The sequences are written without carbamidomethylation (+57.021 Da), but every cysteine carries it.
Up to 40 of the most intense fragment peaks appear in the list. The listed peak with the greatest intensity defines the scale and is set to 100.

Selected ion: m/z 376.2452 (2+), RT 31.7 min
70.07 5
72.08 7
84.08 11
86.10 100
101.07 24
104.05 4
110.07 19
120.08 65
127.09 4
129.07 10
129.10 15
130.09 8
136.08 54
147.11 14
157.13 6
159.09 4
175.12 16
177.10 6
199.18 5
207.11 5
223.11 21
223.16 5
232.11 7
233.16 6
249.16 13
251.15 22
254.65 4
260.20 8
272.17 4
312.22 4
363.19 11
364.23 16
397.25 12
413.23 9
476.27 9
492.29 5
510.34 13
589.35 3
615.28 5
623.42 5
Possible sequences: {"GALLHLK": "99%"}
Modified residues: none; Calculated monoisotopic mass: 750.4752 Da; Intensity explained: 47%; Cleavages seen: 5 of 6; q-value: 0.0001; Protein match: Uncharacterized protein (DPMN_185310, A0A9D4DK61); Position in protein: 440-446; Species: Dreissena polymorpha; Measured neutral mass: 750.476 Da
Assigned peaks: [(147.11, "y_1"), (260.20, "y_2"), (397.25, "y_3"), (510.34, "y_4"), (623.42, "y_5"), (312.22, "y_5++"), (129.07, "b_2"), (492.29, "b_5"), (129.10, "y_1-H2O"), (130.09, "y_1-NH3"), (101.07, "a_2"), (364.23, "int. LLH"), (84.08, "K-NH3 immonium"), (86.10, "L/I immonium"), (110.07, "H immonium")]

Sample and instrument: Origin (species): Dreissena polymorpha. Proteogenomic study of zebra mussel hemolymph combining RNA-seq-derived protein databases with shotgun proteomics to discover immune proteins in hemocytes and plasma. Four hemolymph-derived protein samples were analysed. Proteolysis was carried out with trypsin. Instrument used: Q Exactive.